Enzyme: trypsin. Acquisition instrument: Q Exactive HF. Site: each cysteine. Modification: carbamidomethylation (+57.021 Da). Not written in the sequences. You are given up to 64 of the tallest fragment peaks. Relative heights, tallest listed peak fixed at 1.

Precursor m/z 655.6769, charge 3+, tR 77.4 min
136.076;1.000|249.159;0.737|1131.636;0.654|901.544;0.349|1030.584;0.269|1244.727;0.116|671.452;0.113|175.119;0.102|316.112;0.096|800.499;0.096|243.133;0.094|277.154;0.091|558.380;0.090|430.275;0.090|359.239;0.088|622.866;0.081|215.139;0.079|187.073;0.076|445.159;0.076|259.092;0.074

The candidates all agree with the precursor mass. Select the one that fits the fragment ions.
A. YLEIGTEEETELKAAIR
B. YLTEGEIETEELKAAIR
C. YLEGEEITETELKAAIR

Which one? C, YLEGEEITETELKAAIR.

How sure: high, 99%
Assigned peaks: 175.119 is y1 | 359.239 is y3 | 430.275 is y4 | 558.380 is y5 | 671.452 is y6 | 800.499 is y7 | 901.544 is y8 | 1030.584 is y9 | 1131.636 is y10 | 1244.727 is y11 | 622.866 is y11++ | 277.154 is b2 | 249.159 is a2 | 215.139 is internal-IT | 243.133 is internal-LE | 259.092 is internal-EE | 316.112 is internal-EGE | 445.159 is internal-EGEE | 136.076 is imm(Y)